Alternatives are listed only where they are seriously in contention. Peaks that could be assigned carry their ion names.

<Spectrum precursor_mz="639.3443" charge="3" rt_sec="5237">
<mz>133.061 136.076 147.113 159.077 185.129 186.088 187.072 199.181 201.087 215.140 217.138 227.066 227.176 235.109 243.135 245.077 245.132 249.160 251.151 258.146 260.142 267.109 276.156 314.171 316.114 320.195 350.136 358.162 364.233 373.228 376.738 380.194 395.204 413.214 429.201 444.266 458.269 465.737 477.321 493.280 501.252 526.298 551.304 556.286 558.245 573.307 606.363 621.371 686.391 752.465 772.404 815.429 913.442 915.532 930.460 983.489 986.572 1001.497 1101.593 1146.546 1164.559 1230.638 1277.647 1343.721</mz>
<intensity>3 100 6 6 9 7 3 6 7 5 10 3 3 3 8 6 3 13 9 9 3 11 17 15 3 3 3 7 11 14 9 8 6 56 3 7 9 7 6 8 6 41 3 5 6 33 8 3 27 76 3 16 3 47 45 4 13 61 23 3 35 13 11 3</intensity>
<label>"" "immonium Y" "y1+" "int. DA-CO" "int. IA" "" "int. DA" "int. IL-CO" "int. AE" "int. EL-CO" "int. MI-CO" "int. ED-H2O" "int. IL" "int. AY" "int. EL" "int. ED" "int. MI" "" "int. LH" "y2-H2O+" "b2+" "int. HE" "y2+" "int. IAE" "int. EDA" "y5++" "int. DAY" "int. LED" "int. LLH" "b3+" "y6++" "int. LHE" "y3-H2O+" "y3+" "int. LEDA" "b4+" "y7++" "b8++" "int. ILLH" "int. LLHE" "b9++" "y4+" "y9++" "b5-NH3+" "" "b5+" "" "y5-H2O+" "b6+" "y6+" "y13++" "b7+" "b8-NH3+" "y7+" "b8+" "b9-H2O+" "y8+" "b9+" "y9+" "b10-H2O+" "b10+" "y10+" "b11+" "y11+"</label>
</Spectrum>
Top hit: KMIAELEDAYILLHEK
Assignment confidence: 99%
Modifications: none
Explained intensity: 96%
Bonds covered: 14 of 15
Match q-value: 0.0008
Protein match: Chaperonin GroEL (groEL1, A1B877)
Position in protein: 210-225
Protein's organism: Paracoccus denitrificans
Peptide ends: one end was not made by the enzyme
Residues whose order the peaks leave open: K1-M2

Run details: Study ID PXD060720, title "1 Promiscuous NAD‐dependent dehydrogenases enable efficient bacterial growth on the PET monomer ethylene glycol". The sample was sourced from Paracoccus denitrificans SD1. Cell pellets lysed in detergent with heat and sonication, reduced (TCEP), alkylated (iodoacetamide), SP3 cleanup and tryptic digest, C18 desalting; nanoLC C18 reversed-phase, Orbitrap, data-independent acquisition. Recorded for this sample: material: cells. Proteins were cut into peptides with trypsin. Acquired on Orbitrap Exploris 480 with HCD.